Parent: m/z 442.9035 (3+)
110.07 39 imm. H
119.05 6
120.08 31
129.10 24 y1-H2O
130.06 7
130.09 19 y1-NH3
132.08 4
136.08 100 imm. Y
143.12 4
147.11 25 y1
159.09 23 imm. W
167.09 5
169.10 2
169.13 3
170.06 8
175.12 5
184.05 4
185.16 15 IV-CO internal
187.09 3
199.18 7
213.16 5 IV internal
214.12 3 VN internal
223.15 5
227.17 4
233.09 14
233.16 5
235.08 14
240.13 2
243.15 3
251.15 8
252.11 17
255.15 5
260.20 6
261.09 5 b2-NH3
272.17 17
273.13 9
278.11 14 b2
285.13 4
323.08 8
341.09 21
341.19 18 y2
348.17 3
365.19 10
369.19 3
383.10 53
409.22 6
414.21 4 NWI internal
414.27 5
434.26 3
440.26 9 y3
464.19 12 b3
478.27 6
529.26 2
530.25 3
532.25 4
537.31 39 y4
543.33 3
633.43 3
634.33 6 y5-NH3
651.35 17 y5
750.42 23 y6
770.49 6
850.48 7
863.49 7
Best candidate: YNWIVNPVH(cam)K
P(correct): 0.90
Mods: carbamidomethylation on H9; Molecular formula: C63H91N17O15; Calculated monoisotopic mass: 1325.6881 Da; Protein match: Ribosomal protein L15 (DASC09_018760, A0AAV5QIP2); Residues: 148-157; Observed mass: 1325.689 Da

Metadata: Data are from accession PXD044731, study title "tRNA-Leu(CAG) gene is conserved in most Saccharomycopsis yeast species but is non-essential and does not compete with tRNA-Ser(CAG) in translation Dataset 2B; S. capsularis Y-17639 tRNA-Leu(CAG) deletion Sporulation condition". Sample species: Saccharomycopsis capsularis. The proteins underwent trypsin digestion. Spectra were acquired on Q Exactive. The peak lists were processed by MaxQuant, which moves fragments of known charge to their 1+ m/z.